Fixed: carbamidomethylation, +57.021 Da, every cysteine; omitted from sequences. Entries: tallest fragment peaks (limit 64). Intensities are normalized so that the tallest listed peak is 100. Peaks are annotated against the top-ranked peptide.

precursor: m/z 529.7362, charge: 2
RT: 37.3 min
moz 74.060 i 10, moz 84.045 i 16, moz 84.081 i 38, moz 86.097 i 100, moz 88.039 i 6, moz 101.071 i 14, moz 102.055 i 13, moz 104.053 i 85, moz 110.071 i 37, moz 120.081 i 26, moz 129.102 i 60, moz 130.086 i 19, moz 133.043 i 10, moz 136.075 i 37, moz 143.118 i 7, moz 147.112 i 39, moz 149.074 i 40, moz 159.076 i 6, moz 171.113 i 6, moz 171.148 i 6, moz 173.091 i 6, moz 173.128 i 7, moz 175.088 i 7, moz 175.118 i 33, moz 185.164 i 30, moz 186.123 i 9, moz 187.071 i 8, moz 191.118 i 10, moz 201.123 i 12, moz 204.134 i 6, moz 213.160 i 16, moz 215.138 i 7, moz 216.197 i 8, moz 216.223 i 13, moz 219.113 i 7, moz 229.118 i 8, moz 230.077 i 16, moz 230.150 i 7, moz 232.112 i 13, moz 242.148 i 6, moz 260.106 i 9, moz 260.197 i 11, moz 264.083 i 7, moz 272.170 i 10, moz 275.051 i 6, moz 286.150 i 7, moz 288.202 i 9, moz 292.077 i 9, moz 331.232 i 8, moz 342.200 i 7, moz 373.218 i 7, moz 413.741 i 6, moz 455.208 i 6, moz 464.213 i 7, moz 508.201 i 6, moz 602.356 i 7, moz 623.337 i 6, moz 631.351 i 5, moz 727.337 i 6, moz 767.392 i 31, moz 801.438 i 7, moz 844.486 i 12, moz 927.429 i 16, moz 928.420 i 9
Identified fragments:
84.05  imm. E-H2O
84.08  imm. K-NH3
86.10  imm. L/I
102.06  imm. E
104.05  imm. M
129.10  y1-H2O
130.09  y1-NH3
133.04  imm. C(cam)
136.08  imm. Y
147.11  y1
260.20  y2
264.08  a2
292.08  b2
331.23  y3
455.21  y8-H2O++
464.21  y8++
623.34  y5
767.39  y7
927.43  y8
Leading candidate: MCGSYEALK [0.99]
Mods: only the fixed ones; Molecular formula: C44H71N11O15S2; Calculated monoisotopic mass: 1057.4573 Da; Intensity explained: 51%; Bond coverage: 6 of 8; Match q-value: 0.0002; Order not shown by the fragments: G3-S4, Y5-E6

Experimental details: The digestion used trypsin. Instrument used: Q Exactive HF-X. Fragmentation used: HCD.